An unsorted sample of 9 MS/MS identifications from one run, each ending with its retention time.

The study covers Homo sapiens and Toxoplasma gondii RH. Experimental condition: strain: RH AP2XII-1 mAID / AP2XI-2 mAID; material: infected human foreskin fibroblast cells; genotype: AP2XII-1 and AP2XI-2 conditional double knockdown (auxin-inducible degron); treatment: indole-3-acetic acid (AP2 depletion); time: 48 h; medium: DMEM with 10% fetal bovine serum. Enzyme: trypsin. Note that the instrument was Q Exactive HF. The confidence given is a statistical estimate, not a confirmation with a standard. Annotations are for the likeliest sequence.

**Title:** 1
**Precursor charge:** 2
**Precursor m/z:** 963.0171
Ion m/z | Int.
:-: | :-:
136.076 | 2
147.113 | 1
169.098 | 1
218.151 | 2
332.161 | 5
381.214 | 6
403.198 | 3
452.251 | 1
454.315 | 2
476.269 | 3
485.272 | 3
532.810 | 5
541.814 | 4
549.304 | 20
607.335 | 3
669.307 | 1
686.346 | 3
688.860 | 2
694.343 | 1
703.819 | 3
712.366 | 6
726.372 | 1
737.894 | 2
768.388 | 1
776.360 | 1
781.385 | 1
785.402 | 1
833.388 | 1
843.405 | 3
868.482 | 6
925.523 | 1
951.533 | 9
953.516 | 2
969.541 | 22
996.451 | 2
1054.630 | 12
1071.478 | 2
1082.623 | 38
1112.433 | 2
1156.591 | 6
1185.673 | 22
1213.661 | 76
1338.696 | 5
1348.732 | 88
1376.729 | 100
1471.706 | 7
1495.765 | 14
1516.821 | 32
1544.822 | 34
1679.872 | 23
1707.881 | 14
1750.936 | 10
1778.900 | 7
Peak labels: Y immonium 136.076 | y1+ 147.113 | int. PA 169.098 | y2+ 218.151 | int. YPA 332.161 | y3+ 381.214 | int. PAYA 403.198 | y4+ 452.251 | b4+ 454.315 | b9-H2O++ 476.269 | b9++ 485.272 | b10-H2O++ 532.810 | b10++ 541.814 | y5+ 549.304 | b11++ 607.335 | b12++ 688.860 | y6+ 712.366 | y7+ 843.405 | b8+ 868.482 | b9-H2O+ 951.533 | b9+ 969.541 | a10+ 1054.630 | b10+ 1082.623 | a11+ 1185.673 | b11+ 1213.661 | a12+ 1348.732 | b12+ 1376.729 | y13+ 1471.706 | a14+ 1516.821 | b14+ 1544.822 | b15+ 1707.881 | b16+ 1778.900
Leading candidate: IAIRPTSETIMYPAYAK 99%
Eluted at 108.0 min

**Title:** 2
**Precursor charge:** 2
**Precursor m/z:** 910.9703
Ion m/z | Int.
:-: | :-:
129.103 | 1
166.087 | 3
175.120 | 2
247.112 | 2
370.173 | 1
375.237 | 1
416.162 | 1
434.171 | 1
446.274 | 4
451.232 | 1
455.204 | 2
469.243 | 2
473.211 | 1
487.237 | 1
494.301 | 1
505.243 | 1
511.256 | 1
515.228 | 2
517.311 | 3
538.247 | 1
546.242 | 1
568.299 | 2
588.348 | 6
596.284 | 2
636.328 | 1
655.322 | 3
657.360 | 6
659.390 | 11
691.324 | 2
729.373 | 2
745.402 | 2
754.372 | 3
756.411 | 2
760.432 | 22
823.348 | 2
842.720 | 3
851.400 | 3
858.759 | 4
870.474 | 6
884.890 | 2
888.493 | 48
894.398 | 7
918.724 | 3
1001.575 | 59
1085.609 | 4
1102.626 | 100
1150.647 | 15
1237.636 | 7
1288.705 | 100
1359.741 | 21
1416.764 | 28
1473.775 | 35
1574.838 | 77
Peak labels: y1+ 175.120 | b2+ 247.112 | y3+ 375.237 | y4+ 446.274 | b6-CH4SO+ 469.243 | b6-H2O+ 515.228 | y5+ 517.311 | y6+ 588.348 | b7-CH4SO+ 655.322 | y7+ 659.390 | y8+ 760.432 | y9-H2O+ 870.474 | y9+ 888.493 | y10+ 1001.575 | y11+ 1102.626 | y12+ 1288.705 | y13+ 1359.741 | y14+ 1416.764 | y15+ 1473.775 | y16+ 1574.838
Leading candidate: VM(ox)TGGAWTLQTAAAATVR 99%
Eluted at 128.8 min

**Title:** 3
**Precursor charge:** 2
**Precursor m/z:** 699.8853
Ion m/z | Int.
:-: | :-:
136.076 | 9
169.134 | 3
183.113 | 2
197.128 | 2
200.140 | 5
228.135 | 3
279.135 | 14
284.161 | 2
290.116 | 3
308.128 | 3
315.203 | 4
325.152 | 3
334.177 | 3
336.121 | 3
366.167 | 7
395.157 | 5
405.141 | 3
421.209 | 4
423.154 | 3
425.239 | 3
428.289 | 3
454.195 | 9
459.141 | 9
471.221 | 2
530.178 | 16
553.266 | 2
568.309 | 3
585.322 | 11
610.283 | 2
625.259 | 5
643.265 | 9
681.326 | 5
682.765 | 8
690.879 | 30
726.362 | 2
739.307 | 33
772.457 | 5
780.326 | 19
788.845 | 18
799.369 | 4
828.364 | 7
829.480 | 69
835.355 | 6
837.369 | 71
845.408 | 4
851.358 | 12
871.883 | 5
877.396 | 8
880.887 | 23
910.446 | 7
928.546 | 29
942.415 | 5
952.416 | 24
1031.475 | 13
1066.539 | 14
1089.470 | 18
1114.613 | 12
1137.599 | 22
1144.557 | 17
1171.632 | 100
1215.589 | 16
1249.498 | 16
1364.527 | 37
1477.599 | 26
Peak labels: a2+ 200.140 | b2+ 228.135 | y3+ 315.203 | b4-NH3+ 325.152 | y4+ 428.289 | b5-NH3+ 454.195 | b5+ 471.221 | b6-NH3+ 553.266 | b7-NH3+ 610.283 | b8-NH3+ 681.326 | parent-H2O++ 690.879 | y8+ 772.457 | y9+ 829.480 | y10+ 928.546 | y12+ 1114.613 | b13-H2O+ 1137.599 | y13+ 1171.632
Leading candidate: QVGGEVGASSVLAPK 99%
Eluted at 61.9 min

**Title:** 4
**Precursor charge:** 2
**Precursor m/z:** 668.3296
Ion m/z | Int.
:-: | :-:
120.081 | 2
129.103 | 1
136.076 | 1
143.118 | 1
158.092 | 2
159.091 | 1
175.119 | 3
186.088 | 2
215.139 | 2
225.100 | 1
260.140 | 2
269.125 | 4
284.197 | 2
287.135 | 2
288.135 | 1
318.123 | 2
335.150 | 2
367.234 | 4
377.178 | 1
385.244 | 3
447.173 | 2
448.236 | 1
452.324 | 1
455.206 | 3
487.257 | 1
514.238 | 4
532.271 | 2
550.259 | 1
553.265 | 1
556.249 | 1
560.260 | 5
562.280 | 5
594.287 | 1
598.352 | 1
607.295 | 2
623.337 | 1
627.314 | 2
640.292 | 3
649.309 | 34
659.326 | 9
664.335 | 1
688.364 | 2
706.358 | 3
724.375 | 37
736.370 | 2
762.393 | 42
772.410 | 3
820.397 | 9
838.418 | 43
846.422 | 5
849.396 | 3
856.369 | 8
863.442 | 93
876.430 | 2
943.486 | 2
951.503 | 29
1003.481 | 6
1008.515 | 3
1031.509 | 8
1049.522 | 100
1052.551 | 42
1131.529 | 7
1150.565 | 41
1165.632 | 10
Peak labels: a2+ 158.092 | W immonium 159.091 | y1+ 175.119 | b2+ 186.088 | int. TL 215.139 | int. TW-CO 260.140 | b3-H2O+ 269.125 | b3+ 287.135 | int. TW 288.135 | y2-NH3+ 318.123 | y2+ 335.150 | y3+ 448.236 | b4-H2O+ 455.206 | b5-H2O+ 556.249 | y4+ 562.280 | y5+ 649.309 | parent-H2O++ 659.326 | y6+ 762.393 | y7-NH3+ 846.422 | y7+ 863.442 | y8-H2O+ 1031.509 | y8+ 1049.522 | y9+ 1150.565
Leading candidate: NATWTLSNLC(cam)R 99%
Another precursor seems to contribute: GLLTINPLHSDR, 2+, precursor 668.37. Ions: b3+ 284.197 | y3+ 377.178 | b4+ 385.244 | y4+ 514.238 | y6+ 724.375 | y7+ 838.418 | y8+ 951.503 | y9+ 1052.551 | y10+ 1165.632
Eluted at 113.3 min

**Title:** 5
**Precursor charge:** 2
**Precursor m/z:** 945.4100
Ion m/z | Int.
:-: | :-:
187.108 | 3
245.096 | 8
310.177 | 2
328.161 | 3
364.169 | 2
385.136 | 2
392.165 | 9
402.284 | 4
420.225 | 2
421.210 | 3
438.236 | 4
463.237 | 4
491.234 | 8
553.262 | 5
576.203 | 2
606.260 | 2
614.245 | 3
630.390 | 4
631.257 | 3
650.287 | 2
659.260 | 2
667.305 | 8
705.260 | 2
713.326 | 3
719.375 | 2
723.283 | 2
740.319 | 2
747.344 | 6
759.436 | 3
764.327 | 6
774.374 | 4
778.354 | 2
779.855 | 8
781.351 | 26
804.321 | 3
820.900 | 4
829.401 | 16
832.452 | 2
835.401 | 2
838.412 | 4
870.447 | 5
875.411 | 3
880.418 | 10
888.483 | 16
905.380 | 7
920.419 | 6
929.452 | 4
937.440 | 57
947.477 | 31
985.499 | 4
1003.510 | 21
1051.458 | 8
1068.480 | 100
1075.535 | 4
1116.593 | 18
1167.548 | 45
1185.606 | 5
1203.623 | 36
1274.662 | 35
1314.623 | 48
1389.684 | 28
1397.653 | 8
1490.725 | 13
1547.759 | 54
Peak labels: int. PM(ox) 245.096 | y2+ 310.177 | int. VNN 328.161 | int. PM(ox)F 392.165 | y3-H2O+ 420.225 | y3-NH3+ 421.210 | y3+ 438.236 | int. PM(ox)FV 491.234 | y4+ 553.262 | b5+ 576.203 | y5+ 667.305 | b6-H2O+ 705.260 | y6-NH3+ 764.327 | y13++ 779.855 | y6+ 781.351 | b7-H2O+ 804.321 | y7+ 880.418 | y8-NH3+ 920.419 | y8+ 937.440 | y9-NH3+ 1051.458 | y9+ 1068.480 | y10+ 1167.548 | y11+ 1314.623 | y12-CH4SO+ 1397.653
Leading candidate: DDTPM(ox)FVMGVNNDQYK 99%
Eluted at 96.4 min

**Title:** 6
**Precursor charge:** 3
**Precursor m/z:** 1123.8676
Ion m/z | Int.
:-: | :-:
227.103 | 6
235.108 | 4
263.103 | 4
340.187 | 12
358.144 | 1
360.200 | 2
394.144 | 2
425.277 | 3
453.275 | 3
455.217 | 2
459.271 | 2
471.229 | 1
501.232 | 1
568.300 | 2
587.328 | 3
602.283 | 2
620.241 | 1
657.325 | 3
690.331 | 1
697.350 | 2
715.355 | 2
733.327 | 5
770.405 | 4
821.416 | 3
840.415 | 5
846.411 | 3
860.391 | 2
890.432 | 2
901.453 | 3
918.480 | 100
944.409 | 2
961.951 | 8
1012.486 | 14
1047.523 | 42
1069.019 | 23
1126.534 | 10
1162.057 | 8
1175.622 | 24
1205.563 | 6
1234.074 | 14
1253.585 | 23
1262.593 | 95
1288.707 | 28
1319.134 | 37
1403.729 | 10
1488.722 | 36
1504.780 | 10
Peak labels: int. PE 227.103 | a2+ 235.108 | b2+ 263.103 | int. PEL 340.187 | int. MPE 358.144 | y3+ 360.200 | b3+ 394.144 | int. PELI 453.275 | y4+ 459.271 | int. MPEL 471.229 | y5+ 587.328 | b5+ 620.241 | b6+ 733.327 | b7+ 846.411 | y8-NH3+ 901.453 | y8+ 918.480 | y17++ 961.951 | y18++ 1012.486 | y9+ 1047.523 | y19++ 1069.019 | y20++ 1126.534 | y21++ 1162.057 | y10+ 1175.622 | y22++ 1205.563 | y23++ 1234.074 | y24-H2O++ 1253.585 | y24++ 1262.593 | y11+ 1288.707 | y25++ 1319.134 | y12+ 1403.729 | y28++ 1488.722 | y13+ 1504.780
Leading candidate: DFMPELIGGSADLTGSNC(cam)TDLKEPSFQVANR 99%
Eluted at 224.5 min

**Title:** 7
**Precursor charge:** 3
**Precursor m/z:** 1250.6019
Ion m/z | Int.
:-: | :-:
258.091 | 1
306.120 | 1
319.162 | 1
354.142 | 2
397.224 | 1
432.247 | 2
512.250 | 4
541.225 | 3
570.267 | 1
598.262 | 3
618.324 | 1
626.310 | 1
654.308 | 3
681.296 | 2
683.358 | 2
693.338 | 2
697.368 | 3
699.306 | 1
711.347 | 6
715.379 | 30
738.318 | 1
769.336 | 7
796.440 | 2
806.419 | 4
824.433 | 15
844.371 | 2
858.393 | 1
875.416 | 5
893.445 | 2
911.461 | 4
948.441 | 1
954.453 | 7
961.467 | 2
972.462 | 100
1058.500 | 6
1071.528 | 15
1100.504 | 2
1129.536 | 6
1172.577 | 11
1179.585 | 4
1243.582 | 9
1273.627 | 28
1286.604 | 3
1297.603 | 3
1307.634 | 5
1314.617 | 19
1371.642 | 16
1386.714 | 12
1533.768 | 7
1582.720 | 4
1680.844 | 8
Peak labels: int. PC(cam) 258.091 | y3+ 319.162 | b3+ 354.142 | int. PWL 397.224 | y4+ 432.247 | int. PWLD 512.250 | int. PC(cam)PW 541.225 | a5+ 570.267 | b5+ 598.262 | y5+ 618.324 | int. PC(cam)PWL 654.308 | b6-H2O+ 693.338 | y6-H2O+ 697.368 | b6+ 711.347 | y6+ 715.379 | int. PC(cam)PWLD 769.336 | a7+ 796.440 | b7-H2O+ 806.419 | b7+ 824.433 | y7-NH3+ 858.393 | y7+ 875.416 | b8-H2O+ 893.445 | b8+ 911.461 | y8-H2O+ 954.453 | y8+ 972.462 | b9+ 1058.500 | y9+ 1071.528 | b21-NH3++ 1100.504 | b10+ 1129.536 | y10+ 1172.577 | b11-CH4SO+ 1179.585 | b11+ 1243.582 | y11+ 1273.627 | b12-NH3+ 1297.603 | b13-CH4SO+ 1307.634 | b12+ 1314.617 | b13+ 1371.642 | y12+ 1386.714 | y13+ 1533.768 | b15+ 1582.720 | y14+ 1680.844
Leading candidate: HSEPFLLSM(ox)ANAGPNTNGSQFFITTVPC(cam)PWLDGK 99%
Eluted at 285.4 min

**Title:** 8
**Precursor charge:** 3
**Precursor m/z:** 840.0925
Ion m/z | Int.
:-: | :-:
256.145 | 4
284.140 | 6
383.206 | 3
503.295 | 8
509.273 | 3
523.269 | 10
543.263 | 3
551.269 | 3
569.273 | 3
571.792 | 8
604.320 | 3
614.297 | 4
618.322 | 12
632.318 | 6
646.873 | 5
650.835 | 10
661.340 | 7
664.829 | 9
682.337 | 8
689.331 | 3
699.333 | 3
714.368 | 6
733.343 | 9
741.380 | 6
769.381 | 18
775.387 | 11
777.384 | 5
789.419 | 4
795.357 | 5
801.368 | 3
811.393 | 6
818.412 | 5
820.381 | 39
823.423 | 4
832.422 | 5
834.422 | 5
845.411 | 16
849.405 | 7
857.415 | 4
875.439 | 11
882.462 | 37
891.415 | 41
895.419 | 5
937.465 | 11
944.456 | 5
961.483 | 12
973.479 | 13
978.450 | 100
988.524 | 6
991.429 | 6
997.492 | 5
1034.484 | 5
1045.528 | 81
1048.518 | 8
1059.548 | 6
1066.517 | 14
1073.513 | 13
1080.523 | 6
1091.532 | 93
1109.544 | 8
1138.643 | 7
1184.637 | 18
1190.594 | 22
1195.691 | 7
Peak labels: int. PW-CO 256.145 | int. PW 284.140 | int. PWV 383.206 | y4+ 503.295 | b8++ 523.269 | int. HHIY 551.269 | b9++ 571.792 | a5+ 604.320 | y5+ 618.322 | b5+ 632.318 | b10++ 664.829 | b11++ 714.368 | y6+ 733.343 | a6+ 741.380 | b6+ 769.381 | y7+ 820.381 | parent-NH3+++ 834.422 | y15++ 875.439 | b7+ 882.462 | y8+ 891.415 | y9+ 978.450 | b8+ 1045.528 | y10-H2O+ 1073.513 | y10+ 1091.532 | y11+ 1190.594
Leading candidate: TVFFHHIYPWVLSASDDQTVR 99%
Eluted at 202.0 min

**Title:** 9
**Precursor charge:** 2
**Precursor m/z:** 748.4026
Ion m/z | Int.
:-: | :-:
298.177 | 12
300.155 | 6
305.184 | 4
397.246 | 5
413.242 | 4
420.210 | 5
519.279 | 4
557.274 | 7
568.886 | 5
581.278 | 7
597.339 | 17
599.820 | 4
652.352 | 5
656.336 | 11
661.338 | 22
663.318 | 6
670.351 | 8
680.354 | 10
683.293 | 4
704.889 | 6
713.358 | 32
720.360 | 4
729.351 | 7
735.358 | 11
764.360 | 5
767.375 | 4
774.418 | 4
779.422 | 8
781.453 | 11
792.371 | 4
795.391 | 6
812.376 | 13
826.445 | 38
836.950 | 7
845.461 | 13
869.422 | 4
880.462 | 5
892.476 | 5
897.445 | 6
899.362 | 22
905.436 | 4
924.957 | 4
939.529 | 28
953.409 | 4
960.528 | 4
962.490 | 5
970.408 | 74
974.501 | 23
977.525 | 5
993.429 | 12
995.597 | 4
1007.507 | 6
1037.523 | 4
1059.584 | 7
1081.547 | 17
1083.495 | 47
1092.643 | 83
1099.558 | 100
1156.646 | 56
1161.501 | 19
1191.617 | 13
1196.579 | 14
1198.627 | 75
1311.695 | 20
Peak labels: b3+ 298.177 | y3+ 305.184 | b4+ 397.246 | y4+ 420.210 | y5+ 519.279 | b5+ 557.274 | y11++ 599.820 | b6-H2O+ 652.352 | y6+ 656.336 | b6+ 670.351 | y13++ 704.889 | y7+ 713.358 | y8+ 826.445 | y9+ 939.529 | b9+ 977.525 | y10-H2O+ 1081.547 | y10+ 1099.558 | b11+ 1191.617 | y11+ 1198.627 | y12+ 1311.695
Leading candidate: SPIVC(cam)ILGHVDTGK 99%
Another precursor seems to contribute: VQM(ox)QLNDTHPTIAIPELM(ox)R, 3+, precursor 747.04. Ions: y5+ 661.338 | y6+ 774.418 | y7+ 845.461 | y9+ 1059.584 | b9+ 1083.495 | y10+ 1156.646
Eluted at 130.2 min